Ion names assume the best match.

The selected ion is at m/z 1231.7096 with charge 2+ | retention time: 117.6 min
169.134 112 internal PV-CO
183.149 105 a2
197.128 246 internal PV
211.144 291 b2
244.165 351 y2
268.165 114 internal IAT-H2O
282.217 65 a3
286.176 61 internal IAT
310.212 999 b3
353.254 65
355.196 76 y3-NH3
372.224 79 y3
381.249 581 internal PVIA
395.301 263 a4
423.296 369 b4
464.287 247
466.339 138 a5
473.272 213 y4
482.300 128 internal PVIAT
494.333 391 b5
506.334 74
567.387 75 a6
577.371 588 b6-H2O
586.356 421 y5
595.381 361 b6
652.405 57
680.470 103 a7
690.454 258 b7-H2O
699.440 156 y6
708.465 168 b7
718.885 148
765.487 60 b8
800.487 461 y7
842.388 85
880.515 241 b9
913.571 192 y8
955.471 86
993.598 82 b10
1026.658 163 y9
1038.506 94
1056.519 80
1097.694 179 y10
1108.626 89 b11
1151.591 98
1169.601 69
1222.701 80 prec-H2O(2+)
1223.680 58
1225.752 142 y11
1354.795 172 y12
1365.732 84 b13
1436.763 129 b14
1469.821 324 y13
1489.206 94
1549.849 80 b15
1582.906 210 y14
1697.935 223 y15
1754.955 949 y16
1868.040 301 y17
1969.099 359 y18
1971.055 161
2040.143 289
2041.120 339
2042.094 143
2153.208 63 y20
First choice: LPVIATLGDLDEQALITILTQPK (98%)
Mods: none | Error: +0.1 ppm | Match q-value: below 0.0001 | Taxon: Paracoccus denitrificans | Measured neutral mass: 2461.405 Da

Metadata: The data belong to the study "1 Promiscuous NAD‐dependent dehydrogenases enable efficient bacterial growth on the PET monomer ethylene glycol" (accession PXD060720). The origin of the sample is Paracoccus denitrificans SD1. Experimental condition: material: cells. The sample was digested using trypsin. Instrument: Orbitrap Exploris 480, HCD.